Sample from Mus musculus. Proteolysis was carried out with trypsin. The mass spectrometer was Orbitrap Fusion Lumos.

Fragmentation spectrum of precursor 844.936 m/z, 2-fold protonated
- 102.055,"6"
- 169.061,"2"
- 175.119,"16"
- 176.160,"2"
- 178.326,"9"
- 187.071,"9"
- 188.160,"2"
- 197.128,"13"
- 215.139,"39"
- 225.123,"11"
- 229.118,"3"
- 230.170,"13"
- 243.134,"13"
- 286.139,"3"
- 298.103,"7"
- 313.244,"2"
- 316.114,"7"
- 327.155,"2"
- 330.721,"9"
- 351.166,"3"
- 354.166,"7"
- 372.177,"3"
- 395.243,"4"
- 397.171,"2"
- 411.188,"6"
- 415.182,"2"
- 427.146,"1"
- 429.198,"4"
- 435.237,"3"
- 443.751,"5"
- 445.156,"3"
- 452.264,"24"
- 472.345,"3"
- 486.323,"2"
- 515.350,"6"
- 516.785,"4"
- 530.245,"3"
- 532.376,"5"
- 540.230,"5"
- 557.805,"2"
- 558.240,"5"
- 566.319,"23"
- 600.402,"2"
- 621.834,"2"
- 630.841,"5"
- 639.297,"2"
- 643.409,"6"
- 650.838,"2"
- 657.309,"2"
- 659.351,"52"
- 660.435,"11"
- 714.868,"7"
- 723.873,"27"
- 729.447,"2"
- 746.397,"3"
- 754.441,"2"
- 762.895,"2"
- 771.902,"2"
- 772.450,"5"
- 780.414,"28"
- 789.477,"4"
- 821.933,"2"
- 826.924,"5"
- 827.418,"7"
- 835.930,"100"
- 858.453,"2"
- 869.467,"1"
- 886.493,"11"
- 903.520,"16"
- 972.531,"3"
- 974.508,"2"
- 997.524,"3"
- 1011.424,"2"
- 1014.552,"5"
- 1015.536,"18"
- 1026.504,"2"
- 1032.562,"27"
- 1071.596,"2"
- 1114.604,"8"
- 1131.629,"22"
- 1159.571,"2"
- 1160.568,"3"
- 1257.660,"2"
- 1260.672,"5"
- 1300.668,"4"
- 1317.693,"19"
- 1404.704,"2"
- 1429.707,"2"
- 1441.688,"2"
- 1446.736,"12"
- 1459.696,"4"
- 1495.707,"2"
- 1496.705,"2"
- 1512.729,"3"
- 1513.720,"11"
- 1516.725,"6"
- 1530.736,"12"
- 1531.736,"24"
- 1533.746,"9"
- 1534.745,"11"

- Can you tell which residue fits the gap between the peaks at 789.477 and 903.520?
  Measured gap 114.043 versus residue mass 114.043: a match to asparagine (N).

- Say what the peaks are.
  {"175.119": "y1 +R", "532.376": "y2 +K[+229.1629]", "660.435": "y3 +Q", "789.477": "y4 +E", "903.520": "y5 +N", "1032.562": "y6 +E", "516.785": "y6++", "1131.629": "y7 +V", "566.319": "y7++", "1260.672": "y8 +E", "630.841": "y8++", "1317.693": "y9 +G", "659.351": "y9++", "1446.736": "y10 +E", "723.873": "y10++", "780.414": "y11++ +L", "243.134": "b2 +EL", "372.177": "b3 +E", "429.198": "b4 +G", "558.240": "b5 +E", "657.309": "b6 +V", "515.350": "y2-NH3", "643.409": "y3-NH3", "772.450": "y4-NH3", "886.493": "y5-NH3", "1014.552": "y6-H2O", "1015.536": "y6-NH3", "1114.604": "y7-NH3", "557.805": "y7-NH3++", "621.834": "y8-H2O++", "1300.668": "y9-NH3", "650.838": "y9-NH3++", "1429.707": "y10-NH3", "714.868": "y10-H2O++", "771.902": "y11-NH3++", "225.123": "b2-H2O", "354.166": "b3-H2O", "411.188": "b4-H2O", "540.230": "b5-H2O", "639.297": "b6-H2O", "1011.424": "b9-H2O", "102.055": "a1", "215.139": "a2", "530.245": "a5", "835.930": "p-H2O++", "169.061": "int. EG-H2O", "187.071": "int. EG", "229.118": "int. EV", "286.139": "int. GEV", "298.103": "int. EGE-H2O", "316.114": "int. EGE", "415.182": "int. EGEV", "486.323": "int. QK[+229.1629]", "230.170": "whole tag"}

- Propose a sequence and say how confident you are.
  ELEGEVENEQK[+229.1629]R (almost certain, 99%)

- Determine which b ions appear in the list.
  b2, b3, b4, b5 and b6.

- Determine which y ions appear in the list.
  y1, y2, y3, y4, y5, y6, y7, y8, y9, y10 and y11.

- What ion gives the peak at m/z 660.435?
  The identity of the m/z 660.435 peak is y3: the last 3 residues (QKR), charge 1+.